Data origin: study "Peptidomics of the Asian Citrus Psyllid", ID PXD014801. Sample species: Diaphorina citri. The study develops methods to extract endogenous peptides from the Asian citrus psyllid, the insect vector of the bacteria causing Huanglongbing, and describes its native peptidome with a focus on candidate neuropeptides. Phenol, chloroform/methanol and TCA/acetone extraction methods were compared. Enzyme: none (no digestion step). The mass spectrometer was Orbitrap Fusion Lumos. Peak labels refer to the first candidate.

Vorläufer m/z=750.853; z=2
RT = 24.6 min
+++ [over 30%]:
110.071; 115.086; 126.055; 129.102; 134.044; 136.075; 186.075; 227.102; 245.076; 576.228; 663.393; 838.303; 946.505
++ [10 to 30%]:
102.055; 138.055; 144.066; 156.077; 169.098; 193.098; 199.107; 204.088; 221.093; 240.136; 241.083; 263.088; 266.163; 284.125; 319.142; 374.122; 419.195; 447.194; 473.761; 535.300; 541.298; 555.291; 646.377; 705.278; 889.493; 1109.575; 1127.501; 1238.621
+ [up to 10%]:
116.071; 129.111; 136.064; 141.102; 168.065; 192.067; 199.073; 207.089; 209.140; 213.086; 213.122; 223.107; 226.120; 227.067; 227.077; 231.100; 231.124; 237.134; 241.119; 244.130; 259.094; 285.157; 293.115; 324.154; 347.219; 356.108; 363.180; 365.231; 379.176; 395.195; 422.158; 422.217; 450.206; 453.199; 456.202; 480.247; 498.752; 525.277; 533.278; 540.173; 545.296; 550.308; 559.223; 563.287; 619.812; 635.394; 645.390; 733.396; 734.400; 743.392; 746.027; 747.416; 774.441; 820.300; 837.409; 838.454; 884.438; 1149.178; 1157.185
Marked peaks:
b6+ 663.393
Imm-Y 136.075
y2-H2O+ 245.076
y7+ 838.303
int PE 227.102
Imm-H 110.071
b9+ 946.505
int PEGYE 576.228
y1+ 134.044
int PE-CO 199.107
b10+ 1109.575
int EE-H2O 241.083
b8+ 889.493
Imm-E 102.055
b11+ 1238.621
int PEG 284.125
b6-NH3+ 646.377
int GY 221.093
int PEGYEE 705.278
b2+ 266.163
b9++ 473.761
y2+ 263.088
b10++ 555.291
y3-H2O+ 374.122
int GY-CO 193.098
b11++ 619.812
b5+ 550.308
int EE 259.094
y7-H2O+ 820.300
b3+ 365.231
b5-NH3+ 533.278
int YE 293.115
int HVNA 422.217
int EE-CO 231.100
b6-H2O+ 645.390
int HV 237.134
int VNA 285.157
int HV-CO 209.140
b3-H2O+ 347.219
int YEE 422.158
Putative peptide: KHVNALPEGYEED, high
Calculated mass: 1499.6892 Da
Matched intensity: 58%
Backbone bonds with an ion: 9 of 12
Order not fixed by the main ion series: K1-H2, N4-A5, P7-E8